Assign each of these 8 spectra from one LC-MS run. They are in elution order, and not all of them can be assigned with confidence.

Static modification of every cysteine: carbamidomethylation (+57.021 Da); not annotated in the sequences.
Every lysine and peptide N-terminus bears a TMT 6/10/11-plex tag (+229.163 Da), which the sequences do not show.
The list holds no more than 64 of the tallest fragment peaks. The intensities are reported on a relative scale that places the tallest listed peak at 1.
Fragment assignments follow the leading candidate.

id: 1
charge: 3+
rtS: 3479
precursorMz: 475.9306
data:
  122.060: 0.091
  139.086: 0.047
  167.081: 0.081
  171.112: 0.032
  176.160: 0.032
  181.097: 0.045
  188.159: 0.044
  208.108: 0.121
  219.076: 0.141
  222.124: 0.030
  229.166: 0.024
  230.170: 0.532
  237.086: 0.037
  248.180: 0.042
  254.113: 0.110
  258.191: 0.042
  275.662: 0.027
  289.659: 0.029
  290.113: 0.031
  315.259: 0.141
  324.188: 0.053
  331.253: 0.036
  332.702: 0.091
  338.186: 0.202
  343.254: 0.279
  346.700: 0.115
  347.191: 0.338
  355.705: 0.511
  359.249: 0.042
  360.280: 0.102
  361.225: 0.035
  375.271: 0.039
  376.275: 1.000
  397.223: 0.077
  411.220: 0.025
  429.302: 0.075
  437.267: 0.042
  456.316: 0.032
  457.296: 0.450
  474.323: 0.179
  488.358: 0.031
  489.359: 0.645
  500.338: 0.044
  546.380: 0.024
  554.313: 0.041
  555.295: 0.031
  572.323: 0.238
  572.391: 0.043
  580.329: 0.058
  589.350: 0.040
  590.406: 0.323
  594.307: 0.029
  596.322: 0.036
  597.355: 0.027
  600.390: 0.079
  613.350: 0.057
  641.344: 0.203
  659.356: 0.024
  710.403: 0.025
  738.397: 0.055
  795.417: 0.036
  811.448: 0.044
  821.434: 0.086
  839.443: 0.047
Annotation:
y1: 376.275
y2: 489.359
y3: 590.406
b1: 343.254
b2: 457.296
b3: 572.323
y1-17: 359.249
y3-18: 572.391
b3-18: 554.313
b3-17: 555.295
b4-98: 641.344
b5-98: 738.397
b6-98: 839.443
a1: 315.259
a2: 429.302
whole tag: 230.170
Peptide: LNDS(+79.97)PTLK (confident, 98%)
Formula: C54[13C]8H107N12[15N]2O21P
Error: +1.2 ppm
Protein match: Histone-lysine N-methyltransferase SETD2 (SETD2, Q9BYW2)

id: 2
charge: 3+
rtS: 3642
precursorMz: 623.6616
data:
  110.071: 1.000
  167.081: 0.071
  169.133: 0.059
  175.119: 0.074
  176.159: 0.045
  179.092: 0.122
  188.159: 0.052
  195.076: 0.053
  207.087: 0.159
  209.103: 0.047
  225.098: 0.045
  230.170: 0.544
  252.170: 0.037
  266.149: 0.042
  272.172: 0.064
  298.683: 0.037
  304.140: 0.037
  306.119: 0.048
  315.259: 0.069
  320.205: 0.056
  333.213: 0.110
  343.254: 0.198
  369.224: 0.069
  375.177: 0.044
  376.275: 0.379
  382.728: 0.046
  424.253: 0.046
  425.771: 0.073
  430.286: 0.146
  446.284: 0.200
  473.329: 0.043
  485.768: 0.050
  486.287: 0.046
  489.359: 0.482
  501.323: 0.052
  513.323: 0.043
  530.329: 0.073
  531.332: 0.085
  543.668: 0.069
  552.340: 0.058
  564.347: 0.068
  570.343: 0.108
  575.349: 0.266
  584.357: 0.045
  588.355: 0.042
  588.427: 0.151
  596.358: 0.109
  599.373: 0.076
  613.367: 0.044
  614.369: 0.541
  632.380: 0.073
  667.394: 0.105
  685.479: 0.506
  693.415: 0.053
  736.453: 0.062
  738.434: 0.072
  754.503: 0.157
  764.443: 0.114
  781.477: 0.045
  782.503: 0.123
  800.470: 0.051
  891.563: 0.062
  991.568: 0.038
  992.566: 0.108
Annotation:
y1: 376.275
y2: 489.359
y3: 588.427
y4: 685.479
b1: 343.254
b2: 430.286
b3: 531.332
y5-98: 754.503
y6-98: 891.563
y6-98^2: 446.284
y8-98^2: 530.329
b3-18: 513.323
b4-98: 614.369
a1: 315.259
int. AH: 209.103
immonium H: 110.071
whole tag: 230.170
Peptide: LSTT(+79.97)PAHS(+79.97)PVLK (confident, 98%)
Formula: C72[13C]8H137N17[15N]2O27P2
Error: +0.8 ppm
Protein match: Angiomotin-like protein 1 (AMOTL1, Q8IY63)

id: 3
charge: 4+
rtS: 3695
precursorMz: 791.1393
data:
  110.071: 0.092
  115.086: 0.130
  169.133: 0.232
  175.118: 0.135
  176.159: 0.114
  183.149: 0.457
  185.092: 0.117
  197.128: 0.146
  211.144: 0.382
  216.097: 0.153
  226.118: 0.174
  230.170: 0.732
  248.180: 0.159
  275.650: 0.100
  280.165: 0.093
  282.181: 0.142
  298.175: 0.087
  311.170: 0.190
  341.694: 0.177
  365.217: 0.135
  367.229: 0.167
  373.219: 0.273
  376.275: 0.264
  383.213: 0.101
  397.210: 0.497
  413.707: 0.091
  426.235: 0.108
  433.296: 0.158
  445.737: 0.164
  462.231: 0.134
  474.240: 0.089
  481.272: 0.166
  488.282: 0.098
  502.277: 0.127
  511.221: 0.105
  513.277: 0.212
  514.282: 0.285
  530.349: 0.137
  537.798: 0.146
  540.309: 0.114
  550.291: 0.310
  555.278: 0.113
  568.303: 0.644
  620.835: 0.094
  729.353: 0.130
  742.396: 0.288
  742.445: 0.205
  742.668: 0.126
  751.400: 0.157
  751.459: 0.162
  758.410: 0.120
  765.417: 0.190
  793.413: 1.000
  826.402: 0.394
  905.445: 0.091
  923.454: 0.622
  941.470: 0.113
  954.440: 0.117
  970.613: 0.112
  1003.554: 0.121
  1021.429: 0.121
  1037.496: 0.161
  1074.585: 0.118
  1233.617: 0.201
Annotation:
y1: 175.118
y3: 373.219
y9: 1021.429
y9^2: 511.221
b1: 367.229
b3: 481.272
b4: 568.303
b6: 793.413
b6^2: 397.210
b7^2: 445.737
b8: 1003.554
b8^2: 502.277
b9: 1074.585
b9^2: 537.798
y5-98: 513.277
y7-98: 729.353
y8-98: 826.402
y8-98^2: 413.707
y9-98: 923.454
y9-98^2: 462.231
y10-98: 1037.496
y12-98: 1233.617
b4-18: 550.291
b4-18^2: 275.650
a4: 540.309
a6: 765.417
int. PV-28: 169.133
int. PL-28: 183.149
int. SP: 185.092
int. PV: 197.128
int. PL: 211.144
int. SQ: 216.097
int. PQ: 226.118
int. PLS-18: 280.165
int. PLA: 282.181
int. PLS: 298.175
int. PVN: 311.170
int. PLSQ: 426.235
int. PLSQE: 555.278
immonium H: 110.071
whole tag: 230.170
Peptide: HGGSPQPLATTPLSQEPVNPPSEAS(+79.97)PTR (confident, 98%)
Formula: C130[13C]4H215N37[15N]O48P
Error: -3.5 ppm
Protein match: Serine/arginine repetitive matrix protein 2 (SRRM2, Q9UQ35)

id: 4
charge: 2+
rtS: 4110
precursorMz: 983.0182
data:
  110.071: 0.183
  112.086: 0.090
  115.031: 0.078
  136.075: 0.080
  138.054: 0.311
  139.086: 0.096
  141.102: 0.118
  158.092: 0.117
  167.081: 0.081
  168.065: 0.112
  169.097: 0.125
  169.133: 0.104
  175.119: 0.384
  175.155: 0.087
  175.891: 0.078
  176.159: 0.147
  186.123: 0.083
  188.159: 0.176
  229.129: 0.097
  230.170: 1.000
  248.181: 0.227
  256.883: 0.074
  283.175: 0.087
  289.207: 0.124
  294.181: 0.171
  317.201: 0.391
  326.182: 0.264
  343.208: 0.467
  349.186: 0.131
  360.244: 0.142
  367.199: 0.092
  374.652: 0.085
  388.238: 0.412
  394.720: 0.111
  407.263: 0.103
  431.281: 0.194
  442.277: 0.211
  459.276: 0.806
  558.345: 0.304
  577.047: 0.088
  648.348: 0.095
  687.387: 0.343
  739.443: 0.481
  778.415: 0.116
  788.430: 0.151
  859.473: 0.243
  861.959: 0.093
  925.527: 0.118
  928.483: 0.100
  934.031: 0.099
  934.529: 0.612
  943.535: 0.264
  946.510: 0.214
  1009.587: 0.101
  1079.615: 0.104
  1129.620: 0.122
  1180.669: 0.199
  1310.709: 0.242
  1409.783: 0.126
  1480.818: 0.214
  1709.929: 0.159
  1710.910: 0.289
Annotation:
y1: 175.119
y3: 343.208
y4: 442.277
y7: 739.443
b1: 317.201
b2: 388.238
b3: 459.276
b4: 558.345
b5: 687.387
b6: 788.430
b7: 859.473
b8: 946.510
y1-17: 158.092
y2-17: 229.129
y3-17: 326.182
y11-98: 1079.615
y12-98: 1180.669
b8-18: 928.483
a1: 289.207
a2: 360.244
a3: 431.281
p-98^2: 934.031
int. PA-28: 141.102
int. PA: 169.097
immonium R-17: 112.086
whole tag: 230.170
Peptide: SAAVETASLS(+79.97)PSLVPAR (confident, 98%)
Formula: C79[13C]4H143N21[15N]O30P
Error: +1.8 ppm
Protein match: Protein CLEC16A (CLEC16A, Q2KHT3)

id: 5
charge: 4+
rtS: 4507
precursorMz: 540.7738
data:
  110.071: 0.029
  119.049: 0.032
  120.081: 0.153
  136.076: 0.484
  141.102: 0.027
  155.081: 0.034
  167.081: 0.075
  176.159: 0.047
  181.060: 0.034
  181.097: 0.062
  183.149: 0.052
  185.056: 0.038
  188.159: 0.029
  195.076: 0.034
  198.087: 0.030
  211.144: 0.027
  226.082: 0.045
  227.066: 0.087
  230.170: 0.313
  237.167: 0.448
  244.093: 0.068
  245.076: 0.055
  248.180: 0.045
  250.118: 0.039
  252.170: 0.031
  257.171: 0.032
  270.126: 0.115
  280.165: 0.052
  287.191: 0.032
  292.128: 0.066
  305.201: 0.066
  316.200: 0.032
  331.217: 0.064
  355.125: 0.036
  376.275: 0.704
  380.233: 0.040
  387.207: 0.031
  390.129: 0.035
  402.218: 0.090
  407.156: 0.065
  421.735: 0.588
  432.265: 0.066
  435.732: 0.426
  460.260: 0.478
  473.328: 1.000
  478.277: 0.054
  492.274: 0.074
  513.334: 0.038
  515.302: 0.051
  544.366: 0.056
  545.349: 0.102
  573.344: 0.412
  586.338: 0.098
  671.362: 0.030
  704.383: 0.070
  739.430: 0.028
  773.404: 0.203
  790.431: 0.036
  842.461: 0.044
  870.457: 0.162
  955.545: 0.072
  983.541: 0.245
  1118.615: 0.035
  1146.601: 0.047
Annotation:
y1: 376.275
y2: 473.328
y2^2: 237.167
y3: 544.366
b1: 331.217
b2: 460.260
b3: 573.344
b4: 704.383
b5-98: 773.404
b6-98: 870.457
b7-98: 983.541
b8-98: 1146.601
a2: 432.265
a3: 545.349
int. PL-28: 183.149
int. PL: 211.144
int. DE-18: 227.066
int. QD: 244.093
int. DE: 245.076
int. YQ: 292.128
int. YQD: 407.156
immonium Y: 136.076
whole tag: 230.170
Peptide: TEIMS(+79.97)PLYQDEAPK (confident, 99%)
Formula: C87[13C]8H153N18[15N]2O32PS
Error: +1.6 ppm
Protein match: pre-rRNA 2'-O-ribose RNA methyltransferase FTSJ3 (FTSJ3, Q8IY81)

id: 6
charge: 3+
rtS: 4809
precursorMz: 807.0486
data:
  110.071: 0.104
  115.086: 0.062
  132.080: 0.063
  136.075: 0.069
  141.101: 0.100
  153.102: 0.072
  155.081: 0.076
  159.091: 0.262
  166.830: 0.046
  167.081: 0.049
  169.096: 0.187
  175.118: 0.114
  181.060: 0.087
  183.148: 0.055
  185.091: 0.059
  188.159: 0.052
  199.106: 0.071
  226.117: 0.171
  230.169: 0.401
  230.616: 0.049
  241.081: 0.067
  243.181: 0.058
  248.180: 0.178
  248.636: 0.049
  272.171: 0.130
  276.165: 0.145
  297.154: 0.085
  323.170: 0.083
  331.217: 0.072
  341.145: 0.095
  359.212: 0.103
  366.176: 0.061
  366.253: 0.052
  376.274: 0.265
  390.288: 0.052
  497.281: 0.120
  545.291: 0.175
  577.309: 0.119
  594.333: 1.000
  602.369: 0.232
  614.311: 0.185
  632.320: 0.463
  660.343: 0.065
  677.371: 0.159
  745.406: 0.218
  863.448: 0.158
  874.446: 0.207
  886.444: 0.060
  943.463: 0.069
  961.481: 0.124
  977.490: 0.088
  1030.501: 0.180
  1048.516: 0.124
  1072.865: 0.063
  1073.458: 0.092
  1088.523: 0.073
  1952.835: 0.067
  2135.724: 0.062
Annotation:
y1: 175.118
y2: 272.171
y4: 497.281
y5: 594.333
b1: 359.212
b2: 545.291
b3: 632.320
b4: 745.406
b5: 874.446
b6: 961.481
b7: 1048.516
y5-17: 577.309
y6-98: 677.371
y7-98: 863.448
y8-98: 977.490
b3-18: 614.311
b6-18: 943.463
b7-18: 1030.501
a1: 331.217
int. PA-28: 141.101
int. SP-18: 167.081
int. PA: 169.096
int. SP: 185.091
int. PQ: 226.117
int. PAQ: 297.154
int. PPQ: 323.170
immonium W: 159.091
whole tag: 230.169
Peptide: EWSLESSPAQNWT(+79.97)PPQPR (confident, 99%)
Formula: C102[13C]4H157N27[15N]O35P
Error: +1.3 ppm
Protein match: ADP-ribosylation factor GTPase-activating protein 1 (ARFGAP1, Q8N6T3)

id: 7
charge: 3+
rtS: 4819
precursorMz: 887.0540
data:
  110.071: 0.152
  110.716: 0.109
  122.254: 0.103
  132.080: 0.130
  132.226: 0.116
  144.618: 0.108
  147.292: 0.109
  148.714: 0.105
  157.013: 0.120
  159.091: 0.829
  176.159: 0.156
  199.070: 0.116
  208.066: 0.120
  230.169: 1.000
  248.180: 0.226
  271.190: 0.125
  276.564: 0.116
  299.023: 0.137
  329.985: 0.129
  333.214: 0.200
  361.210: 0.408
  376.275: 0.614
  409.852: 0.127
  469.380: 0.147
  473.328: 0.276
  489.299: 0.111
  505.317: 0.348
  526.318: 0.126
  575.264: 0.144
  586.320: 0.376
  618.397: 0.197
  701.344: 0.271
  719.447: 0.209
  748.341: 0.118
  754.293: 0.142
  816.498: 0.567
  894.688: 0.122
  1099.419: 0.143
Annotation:
y1: 376.275
y2: 505.317
y3: 618.397
y4: 719.447
y5: 816.498
b1: 361.210
b3: 586.320
b4: 701.344
a1: 333.214
immonium W: 159.091
whole tag: 230.169
Peptide: MPQDGS(+79.97)DDEDEEWPTLEK (fairly confident, 90%)
Formula: C104[13C]8H170N23[15N]2O45PS
Error: -1.8 ppm
Protein match: Bystin (BYSL, Q13895)

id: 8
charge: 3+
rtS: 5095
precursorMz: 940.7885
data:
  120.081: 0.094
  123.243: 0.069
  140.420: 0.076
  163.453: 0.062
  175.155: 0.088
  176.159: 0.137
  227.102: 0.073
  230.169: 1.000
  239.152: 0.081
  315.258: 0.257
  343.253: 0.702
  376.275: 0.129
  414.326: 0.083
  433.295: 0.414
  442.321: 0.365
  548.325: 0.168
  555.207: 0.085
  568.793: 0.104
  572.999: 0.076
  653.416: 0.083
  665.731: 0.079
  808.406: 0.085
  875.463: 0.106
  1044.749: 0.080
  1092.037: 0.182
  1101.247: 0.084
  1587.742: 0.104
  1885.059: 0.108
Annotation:
y1: 376.275
y2: 433.295
y3: 548.325
y8^2: 568.793
b1: 343.253
b2: 442.321
b4: 653.416
a1: 315.258
a2: 414.326
whole tag: 230.169
Peptide: IVPNIDAGS(+79.97)IIS(+79.97)DTERSDDGK (tentative, 45%) or IVPNIDAGS(+79.97)IISDTERS(+79.97)DDGK (doubtful, 10%) or IVPNIDAGSIIS(+79.97)DTERS(+79.97)DDGK (doubtful, 10%) or IVPNIDAGS(+79.97)IISDT(+79.97)ERSDDGK (doubtful, 10%)

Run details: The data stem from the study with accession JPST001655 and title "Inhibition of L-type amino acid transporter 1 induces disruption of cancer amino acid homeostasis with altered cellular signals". Sample species: Homo sapiens. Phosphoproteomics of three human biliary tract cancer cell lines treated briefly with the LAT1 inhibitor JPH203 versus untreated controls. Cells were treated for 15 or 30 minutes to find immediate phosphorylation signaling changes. Experimental condition: material: biliary tract cancer cells; strain: KKU-100; time: 30 min; extract: Fe(III)-IMAC phosphopeptide enrichment. Digestion: trypsin. The spectra were recorded on Q Exactive.